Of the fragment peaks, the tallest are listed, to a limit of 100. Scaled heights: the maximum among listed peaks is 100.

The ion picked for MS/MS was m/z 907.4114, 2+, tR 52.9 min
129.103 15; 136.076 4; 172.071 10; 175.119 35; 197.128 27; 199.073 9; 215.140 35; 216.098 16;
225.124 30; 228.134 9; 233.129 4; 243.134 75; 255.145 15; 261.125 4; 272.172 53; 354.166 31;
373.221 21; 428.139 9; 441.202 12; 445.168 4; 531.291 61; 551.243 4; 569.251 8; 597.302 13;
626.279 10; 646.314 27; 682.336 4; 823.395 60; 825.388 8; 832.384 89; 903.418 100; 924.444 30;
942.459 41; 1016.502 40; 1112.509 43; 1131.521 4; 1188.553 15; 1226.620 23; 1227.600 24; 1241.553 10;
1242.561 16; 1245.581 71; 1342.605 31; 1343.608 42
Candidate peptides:
- (-17.03)-QLESQGGDIAGEDSATPR (0.99)
Elemental formula: C73H116N22O32
Bond coverage: 14 of 17
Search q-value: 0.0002
Order taken from the database: Q1-L2, G11-E12, S14-A15
Matched peaks:
175.119,y1
197.128,a2
215.140,int LE-CO
216.098,int SQ
225.124,b2
243.134,int LE
255.145,y2-NH3
272.172,y2
354.166,b3
373.221,y3
441.202,b4
531.291,y5
551.243,b5-H2O
569.251,b5
626.279,b6
646.314,y6
832.384,y8
903.418,y9
1016.502,y10
1131.521,y11
1188.553,y12
1245.581,y13

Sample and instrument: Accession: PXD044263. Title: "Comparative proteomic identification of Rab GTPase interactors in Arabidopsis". The biological material was derived from Arabidopsis thaliana. Recorded for this sample: strain: Col-0; material: roots; treatment: naphthyl acetic acid; dose: 5 µM; time: 3 days after treatment (17 days growth); medium: 0.3x Murashige and Skoog, 1% sucrose, liquid; extract: anti-GFP co-immunoprecipitation of crosslinked microsomes. Digest: trypsin. Instrument for these spectra: Q Exactive.